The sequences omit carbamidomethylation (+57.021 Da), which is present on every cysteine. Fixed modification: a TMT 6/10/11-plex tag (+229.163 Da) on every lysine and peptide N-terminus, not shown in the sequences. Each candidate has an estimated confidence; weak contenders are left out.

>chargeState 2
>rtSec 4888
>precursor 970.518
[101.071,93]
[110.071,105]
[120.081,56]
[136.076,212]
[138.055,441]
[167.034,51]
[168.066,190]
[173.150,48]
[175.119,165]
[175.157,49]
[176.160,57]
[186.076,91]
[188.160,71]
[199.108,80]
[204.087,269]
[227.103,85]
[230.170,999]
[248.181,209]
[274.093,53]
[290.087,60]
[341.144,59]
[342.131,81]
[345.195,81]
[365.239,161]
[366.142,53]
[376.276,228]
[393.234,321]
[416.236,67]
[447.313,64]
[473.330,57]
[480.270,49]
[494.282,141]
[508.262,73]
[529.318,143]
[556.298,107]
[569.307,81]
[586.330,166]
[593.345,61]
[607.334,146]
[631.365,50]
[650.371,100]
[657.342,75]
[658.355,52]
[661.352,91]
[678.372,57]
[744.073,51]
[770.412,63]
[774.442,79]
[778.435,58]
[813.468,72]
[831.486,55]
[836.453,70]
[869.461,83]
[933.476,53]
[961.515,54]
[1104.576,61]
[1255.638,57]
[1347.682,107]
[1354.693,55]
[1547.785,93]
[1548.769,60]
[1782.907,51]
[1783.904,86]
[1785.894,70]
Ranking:
  YTVGWYQQVPGSGLR (prob. 0.99)
Mods: only the fixed ones
Monoisotopic mass: 1939.0155 Da
Share of listed intensity explained: 42%
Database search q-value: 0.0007
Observed mass: 1939.021 Da
Peak assignments: imm(Q) at 101.07 | imm(Y) at 136.08 | y1 at 175.12 | intact tag at 230.17 | a1 at 365.24 | b1 at 393.23 | b2 at 494.28 | y6-NH3 at 569.31 | y6 at 586.33 | b3 at 593.35 | b4 at 650.37 | y8 at 813.47 | b5 at 836.45 | precursor-H2O(2+) at 961.52 | y10 at 1104.58 | b8 at 1255.64 | y12 at 1347.68 | b9 at 1354.69 | y14 at 1547.79

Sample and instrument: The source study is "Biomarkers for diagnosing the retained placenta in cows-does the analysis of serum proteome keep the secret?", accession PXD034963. Derived from Bos taurus. Sample conditions: material: serum; time: 12-24 h after calving; mixed groups: retained placenta and physiologic puerperium samples plus pooled internal standard. Protein cleavage by trypsin. The mass spectrometer used for acquisition was Q Exactive.